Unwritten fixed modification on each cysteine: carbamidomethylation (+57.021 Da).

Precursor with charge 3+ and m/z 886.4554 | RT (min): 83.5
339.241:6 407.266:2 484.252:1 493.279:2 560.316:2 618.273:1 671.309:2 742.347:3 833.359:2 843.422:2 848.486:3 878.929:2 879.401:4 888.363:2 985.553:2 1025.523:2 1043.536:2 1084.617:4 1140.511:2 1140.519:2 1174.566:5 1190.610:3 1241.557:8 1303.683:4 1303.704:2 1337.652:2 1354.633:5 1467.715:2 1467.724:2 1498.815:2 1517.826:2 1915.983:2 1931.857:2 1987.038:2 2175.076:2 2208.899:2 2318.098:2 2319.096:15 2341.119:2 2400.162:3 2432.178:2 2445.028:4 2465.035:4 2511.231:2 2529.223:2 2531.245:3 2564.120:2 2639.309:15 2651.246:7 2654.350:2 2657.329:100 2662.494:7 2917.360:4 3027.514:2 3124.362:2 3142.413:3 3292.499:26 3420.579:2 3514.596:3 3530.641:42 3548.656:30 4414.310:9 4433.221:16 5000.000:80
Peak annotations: 2657.33 [prec]; 2319.10 [y19]; 1241.56 [y10]; 339.24 [b3]; 1174.57 [b20^2+]; 1354.63 [y11]; 879.40 [y7]; 1303.68 [b11]; 1190.61 [b10]; 742.35 [y6]; 1915.98 [b16]; 671.31 [y5]; 2511.23 [b21]; 2432.18 [y20]; 1043.54 [b9]; 2529.22 [y21]; 1025.52 [b9-18]; 1987.04 [b17]; 1467.72 [y12]; 843.42 [b7]; 1140.51 [y9]; 1517.83 [b13]
Proposed sequence: KPIPEYDISFLITNFHAETMYK
ID confidence: confident
Formula: C125H185N27O35S
Calculated monoisotopic mass: 2656.3247 Da
Share of listed intensity explained: 36%
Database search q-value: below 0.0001
Protein match: Actin-related protein 2/3 complex subunit 4 (EDS130_LOCUS109, A0A813M7N7)
Neutral mass: 2656.344 Da
Order taken from the database: P4-D7, I8-S9, N14-F15, E18-M20

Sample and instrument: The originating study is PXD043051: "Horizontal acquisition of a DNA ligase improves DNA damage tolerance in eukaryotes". Sample: Adineta vaga. Conditions of this sample: material: whole animal soluble protein extract. Proteolysis: trypsin. Recorded on timsTOF Pro.